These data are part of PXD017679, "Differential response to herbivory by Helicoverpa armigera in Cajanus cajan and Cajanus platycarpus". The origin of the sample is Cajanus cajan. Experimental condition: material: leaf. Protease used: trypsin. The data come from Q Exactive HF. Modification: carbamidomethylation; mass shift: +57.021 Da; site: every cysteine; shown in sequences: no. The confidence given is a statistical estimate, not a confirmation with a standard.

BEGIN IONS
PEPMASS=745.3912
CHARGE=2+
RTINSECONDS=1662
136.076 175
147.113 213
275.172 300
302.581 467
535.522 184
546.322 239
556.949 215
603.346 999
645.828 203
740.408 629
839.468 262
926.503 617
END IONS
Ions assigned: y1 +K = 147.113; y3 +GA = 275.172; y6 +SAL = 546.322; y7 +G = 603.346; y8 +H = 740.408; y9 +V = 839.468; y10 +S = 926.503; y13++ +NSY = 645.828; imm(Y) = 136.076
Shortlist:
1. KANSYSVHGSALGAK, probability 0.99
Calculated monoisotopic mass: 1488.7685 Da
Share of listed intensity explained: 81%
Bond coverage: 8 of 14
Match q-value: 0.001
Termini: one end was not made by the enzyme
Residues whose order the peaks leave open: K1-A2, N3-Y5, S10-L12, G13-A14